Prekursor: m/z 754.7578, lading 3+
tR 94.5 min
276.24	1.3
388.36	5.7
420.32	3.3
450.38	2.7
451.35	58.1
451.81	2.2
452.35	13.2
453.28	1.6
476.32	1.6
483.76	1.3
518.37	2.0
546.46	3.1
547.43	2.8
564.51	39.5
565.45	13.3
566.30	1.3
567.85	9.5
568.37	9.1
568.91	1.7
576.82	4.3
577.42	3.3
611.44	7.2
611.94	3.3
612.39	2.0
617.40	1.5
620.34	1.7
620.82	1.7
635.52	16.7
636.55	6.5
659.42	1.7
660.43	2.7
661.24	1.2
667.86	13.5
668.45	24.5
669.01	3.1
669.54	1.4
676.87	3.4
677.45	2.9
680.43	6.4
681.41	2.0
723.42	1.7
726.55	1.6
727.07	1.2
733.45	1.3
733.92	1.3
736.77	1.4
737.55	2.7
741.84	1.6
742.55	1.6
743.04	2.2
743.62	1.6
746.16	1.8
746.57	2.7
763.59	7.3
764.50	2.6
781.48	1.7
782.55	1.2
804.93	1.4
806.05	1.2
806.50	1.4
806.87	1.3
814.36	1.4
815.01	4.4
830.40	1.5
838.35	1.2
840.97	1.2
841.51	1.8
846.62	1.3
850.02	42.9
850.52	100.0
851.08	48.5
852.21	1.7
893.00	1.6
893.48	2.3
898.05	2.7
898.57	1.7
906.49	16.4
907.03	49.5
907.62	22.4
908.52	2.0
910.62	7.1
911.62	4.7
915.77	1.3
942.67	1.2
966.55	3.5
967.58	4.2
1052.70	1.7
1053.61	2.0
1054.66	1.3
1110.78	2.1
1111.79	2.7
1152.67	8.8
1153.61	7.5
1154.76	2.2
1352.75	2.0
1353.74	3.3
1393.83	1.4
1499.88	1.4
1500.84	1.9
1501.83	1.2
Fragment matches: y1 +K[TMTpro] (451.35); y2 +L (564.51); y3 +A (635.52); y4 +Q (763.59); y5 +F (910.62); y7 +SL (1110.78); b1 +[TMTpro]-D (420.32); b3 +PY (680.43); b6 +TGQ (966.55); b7 +S (1053.61); b8 +V (1152.67); b8^2 (576.82); b10^2 +SL (676.87); b13^2 +FQA (850.02); b14^2 +L (906.49); y2-H2O (546.46); y4-NH3 (746.57); b8-H2O^2 (567.85); b9-H2O^2 (611.44); b10-H2O^2 (667.86); y2 M+1 (565.45); y3 M+1 (636.55); b3 M+1 (681.41); y4 M+1 (764.50); y5 M+1 (911.62); b7 M+1 (1054.66); b8 M+1 (1153.61)
Potential peptides:
* [TMTpro]-DPYTGQSVSLFQALK[TMTpro] - very strong, 99%
PTMs: a TMTpro tag on the N-terminus and a TMTpro tag on K15 | Chemical formula: C91[13C]14H166N20[15N]4O30 | Calculated monoisotopic mass: 2261.2553 Da | Precursor mass error: -1.6 ppm | Intensity explained: 43% | Backbone bonds with an ion: 10 of 14 | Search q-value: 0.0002 | Protein match: Plectin (PLEC, Q15149) | Neutral mass: 2261.252 Da

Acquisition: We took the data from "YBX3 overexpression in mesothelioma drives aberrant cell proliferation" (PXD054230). This one is from Homo sapiens. OOPS (AGPC phase partition) interfaces and inputs solubilised in RapiGest, reduced, alkylated, trypsin digested, TMTpro labelled, high-pH reverse-phase fractionated; nano-LC C18 on Orbitrap Eclipse, DDA with TMT MS2/MS3. Sample details: material: cultured cells; extract: OOPS interface (RNA-bound proteins); mixed conditions: mesothelioma patient-derived cell lines 7T, 8T, 13T and healthy primary control cells. Proteolysis: trypsin. Tandem mass spectra were obtained by CID. MS2 resolution: low (0.5 m/z tolerance).